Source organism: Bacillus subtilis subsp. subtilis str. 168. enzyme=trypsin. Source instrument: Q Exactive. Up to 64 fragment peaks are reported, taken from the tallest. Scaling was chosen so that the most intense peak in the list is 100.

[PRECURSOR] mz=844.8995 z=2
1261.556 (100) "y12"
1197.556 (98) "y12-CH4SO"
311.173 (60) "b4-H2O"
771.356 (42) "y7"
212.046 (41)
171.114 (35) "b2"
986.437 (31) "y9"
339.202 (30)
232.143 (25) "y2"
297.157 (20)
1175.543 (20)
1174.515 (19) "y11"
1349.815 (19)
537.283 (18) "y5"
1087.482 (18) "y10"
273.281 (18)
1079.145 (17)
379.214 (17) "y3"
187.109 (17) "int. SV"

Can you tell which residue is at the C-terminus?
R (arginine).

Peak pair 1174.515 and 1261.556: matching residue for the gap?
The spacing comes out at 87.041. That corresponds to serine (S), residue mass 87.032.

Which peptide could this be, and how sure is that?
LGASVSSTSQSM[Oxidation]SAFGR, probability 99%

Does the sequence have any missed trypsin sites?
No site was missed.

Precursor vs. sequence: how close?
Since the calculated m/z is 844.8991, the error works out to +0.5 ppm.

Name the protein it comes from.
Phage shock protein A homolog (ydjF, P54617), residues 155 to 171.